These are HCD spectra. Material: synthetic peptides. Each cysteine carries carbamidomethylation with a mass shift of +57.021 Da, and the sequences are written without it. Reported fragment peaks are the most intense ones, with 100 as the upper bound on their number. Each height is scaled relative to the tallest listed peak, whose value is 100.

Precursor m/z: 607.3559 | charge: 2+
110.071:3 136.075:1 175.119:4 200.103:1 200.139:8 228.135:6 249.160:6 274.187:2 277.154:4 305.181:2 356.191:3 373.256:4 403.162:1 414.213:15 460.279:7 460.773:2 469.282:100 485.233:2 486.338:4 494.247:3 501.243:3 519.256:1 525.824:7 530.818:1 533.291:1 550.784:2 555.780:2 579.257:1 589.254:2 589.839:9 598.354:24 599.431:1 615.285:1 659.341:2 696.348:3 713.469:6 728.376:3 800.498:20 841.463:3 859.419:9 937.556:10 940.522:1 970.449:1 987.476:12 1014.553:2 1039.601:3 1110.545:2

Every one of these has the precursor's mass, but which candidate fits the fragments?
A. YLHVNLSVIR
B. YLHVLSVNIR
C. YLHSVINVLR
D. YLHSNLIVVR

Candidate D. Matched b and y ions by option: 8 for A, 8 for B, 10 for C and 18 for D.

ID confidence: 0.99
Peak assignments: 469.282 [y_8++], 598.354 [prec-H2O++], 800.498 [y_7], 414.213 [b_3], 937.556 [y_8], 200.139 [internal-NL-CO], 525.824 [y_9++], 460.279 [y_8-H2O++], 249.160 [a_2], 228.135 [internal-NL], 713.469 [y_6], 277.154 [b_2], 486.338 [y_4], 175.119 [y_1], 373.256 [y_3], 501.243 [b_4], 728.376 [b_6], 110.071 [Imm-H], 1039.601 [b_9], 841.463 [b_7], 460.773 [y_8-NH3++], 274.187 [y_2], 599.431 [y_5], 940.522 [b_8], 615.285 [b_5], 136.075 [Imm-Y]